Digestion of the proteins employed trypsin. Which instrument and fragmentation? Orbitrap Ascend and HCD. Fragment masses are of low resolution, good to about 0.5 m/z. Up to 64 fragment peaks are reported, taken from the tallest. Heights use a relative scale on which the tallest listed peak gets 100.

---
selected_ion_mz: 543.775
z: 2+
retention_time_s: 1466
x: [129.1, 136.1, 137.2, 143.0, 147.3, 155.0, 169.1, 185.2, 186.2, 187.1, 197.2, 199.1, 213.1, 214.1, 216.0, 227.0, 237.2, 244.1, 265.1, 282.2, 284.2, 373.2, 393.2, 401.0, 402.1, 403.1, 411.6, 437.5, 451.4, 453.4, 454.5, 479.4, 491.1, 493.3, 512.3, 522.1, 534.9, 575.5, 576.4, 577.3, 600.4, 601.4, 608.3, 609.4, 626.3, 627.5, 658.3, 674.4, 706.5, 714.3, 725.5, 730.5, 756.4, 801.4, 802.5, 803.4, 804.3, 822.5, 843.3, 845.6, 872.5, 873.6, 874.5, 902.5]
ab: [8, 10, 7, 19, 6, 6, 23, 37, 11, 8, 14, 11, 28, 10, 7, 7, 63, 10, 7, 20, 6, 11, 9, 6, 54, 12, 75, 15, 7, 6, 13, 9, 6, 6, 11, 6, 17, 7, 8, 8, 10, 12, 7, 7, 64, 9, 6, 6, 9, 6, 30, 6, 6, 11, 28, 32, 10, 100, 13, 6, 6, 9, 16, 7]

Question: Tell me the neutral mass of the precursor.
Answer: 1085.535 Da, from (m/z − 1.00728) × 2.

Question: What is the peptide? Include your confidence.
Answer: TYPVNTPER[Label:13C(6)15N(4)] - secure

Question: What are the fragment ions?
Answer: {"y7": 822.5, "y7++": 411.6, "y5": 626.3, "a2": 237.2, "y1": 185.2, "y6": 725.5, "precursor-H2O++": 534.9, "y4": 512.3, "immonium Y": 136.1, "y3-H2O": 393.2, "b8": 902.5, "y5-H2O": 608.3, "b2": 265.1, "b5": 575.5, "b7-NH3": 756.4, "y8++": 493.3, "b6-H2O": 658.3}

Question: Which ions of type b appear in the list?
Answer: b2, b5 and b8.

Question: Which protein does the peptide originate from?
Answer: DnaJ homolog subfamily C member 2 (DNAJC2, Q99543), residues 568 to 576.

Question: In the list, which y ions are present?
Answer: y1, y4, y5, y6, y7 and y8.

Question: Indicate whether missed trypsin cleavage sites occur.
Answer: Missed cleavages: none.